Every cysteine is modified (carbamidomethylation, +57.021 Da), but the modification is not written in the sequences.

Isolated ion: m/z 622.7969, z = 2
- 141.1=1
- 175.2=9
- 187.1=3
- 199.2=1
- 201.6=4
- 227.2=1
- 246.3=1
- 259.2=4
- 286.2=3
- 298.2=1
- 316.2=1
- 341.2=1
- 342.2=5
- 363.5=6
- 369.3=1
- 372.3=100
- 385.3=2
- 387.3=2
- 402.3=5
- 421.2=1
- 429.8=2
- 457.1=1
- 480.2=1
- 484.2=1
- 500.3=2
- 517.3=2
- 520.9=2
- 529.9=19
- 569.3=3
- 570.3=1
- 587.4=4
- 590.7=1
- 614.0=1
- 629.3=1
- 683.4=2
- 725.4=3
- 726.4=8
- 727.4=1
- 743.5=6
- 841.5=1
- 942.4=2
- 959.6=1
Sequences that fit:
* ADVTDPEDARR [near certain]
Mods: none; Elemental formula: C49H81N17O21; Calculated mass: 1243.5793 Da; Precursor error: -0.0 ppm; Explained intensity: 75%; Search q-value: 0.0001; Source protein: 3-oxoacyl-[acyl-carrier-protein] reductase (MSMEG_0269, A0QP46); Species: Mycolicibacterium smegmatis; Measured neutral mass: 1243.579 Da; Order not fixed by the main ion series: T4-D5, P6-E7, A9-R10
Ions assigned: 175.2 (y1) | 402.3 (y3) | 517.3 (y4) | 743.5 (y6) | 372.3 (y6^2) | 529.9 (y9^2) | 587.4 (y10^2) | 187.1 (b2) | 286.2 (b3) | 725.4 (y6-H2O) | 726.4 (y6-NH3) | 520.9 (y9-H2O^2) | 727.4 (y6-NH3 isotope)

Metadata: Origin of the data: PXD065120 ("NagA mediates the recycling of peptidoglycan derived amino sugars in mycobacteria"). Taxon: Mycolicibacterium smegmatis. The proteins had been digested by trypsin. Acquisition was done on Orbitrap Fusion. MS2 resolution: low (0.5 m/z tolerance).